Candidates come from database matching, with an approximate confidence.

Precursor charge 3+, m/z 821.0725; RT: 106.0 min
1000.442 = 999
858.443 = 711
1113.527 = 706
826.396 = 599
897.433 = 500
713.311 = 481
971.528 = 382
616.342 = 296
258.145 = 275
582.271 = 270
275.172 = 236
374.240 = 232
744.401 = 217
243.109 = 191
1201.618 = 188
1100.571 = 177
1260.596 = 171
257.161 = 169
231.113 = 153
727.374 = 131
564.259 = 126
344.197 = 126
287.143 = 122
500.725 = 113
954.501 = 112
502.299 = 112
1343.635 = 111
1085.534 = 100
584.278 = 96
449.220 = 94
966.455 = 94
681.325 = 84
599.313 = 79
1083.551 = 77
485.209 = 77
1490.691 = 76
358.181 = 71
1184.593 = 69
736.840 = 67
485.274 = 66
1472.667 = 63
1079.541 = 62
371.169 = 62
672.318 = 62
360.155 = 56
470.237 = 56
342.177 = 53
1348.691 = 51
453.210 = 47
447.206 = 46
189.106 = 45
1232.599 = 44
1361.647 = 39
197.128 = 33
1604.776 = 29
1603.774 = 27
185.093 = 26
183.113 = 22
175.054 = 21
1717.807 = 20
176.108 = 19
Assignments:
| m/z | ion |
|---|---|
| 175.05 | internal AC |
| 243.11 | internal NQ |
| 257.16 | y_2-H2O |
| 258.15 | y_2-NH3 |
| 275.17 | y_2 |
| 287.14 | b_2 |
| 342.18 | internal NQV |
| 358.18 | b_3 |
| 371.17 | internal QNQ |
| 374.24 | y_3 |
| 449.22 | b_8(2+) |
| 470.24 | internal LNQN |
| 485.21 | internal NQNQ |
| 485.27 | y_4-NH3 |
| 500.73 | b_9(2+) |
| 502.30 | y_4 |
| 564.26 | b_5-H2O |
| 582.27 | b_5 |
| 599.31 | y_5-NH3 |
| 616.34 | y_5 |
| 672.32 | b_12-H2O(2+) |
| 681.33 | b_12(2+) |
| 713.31 | b_6 |
| 727.37 | y_6-NH3 |
| 736.84 | b_13-H2O(2+) |
| 744.40 | y_6 |
| 826.40 | b_7 |
| 858.44 | y_7 |
| 897.43 | b_8 |
| 954.50 | y_8-NH3 |
| 971.53 | y_8 |
| 1000.44 | b_9 |
| 1083.55 | y_9-NH3 |
| 1085.53 | a_10 |
| 1100.57 | y_9 |
| 1113.53 | b_10 |
| 1184.59 | y_10-NH3 |
| 1201.62 | y_10 |
| 1232.60 | a_11 |
| 1260.60 | b_11 |
| 1343.64 | b_12-H2O |
| 1348.69 | y_11 |
| 1361.65 | b_12 |
| 1472.67 | b_13-H2O |
| 1490.69 | b_13 |
| 1603.77 | b_14 |
| 1604.78 | b_14+i |
| 1717.81 | b_15 |
Peptide call: [Acetyl]-MIASHMIACLFTELNQNQVQK
Confidence: 0.99
Modifications: acetylation on the N-terminus
Precursor error: -0.3 ppm
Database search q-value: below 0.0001
Source protein: Hexokinase-2 (Hk2, O08528)
Protein positions: 1-21
Taxon: Mus musculus
Neutral mass: 2460.196 Da
Residues whose order the peaks leave open: M1-I2, S4-H5, Q20-K21

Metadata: The sample was taken from Mus musculus. Sample conditions: material: nuclear extract; extract: GFP-trap immunoprecipitate. The proteins had been digested by trypsin. Peptides were fragmented with HCD and the spectra were recorded on Q Exactive HF-X.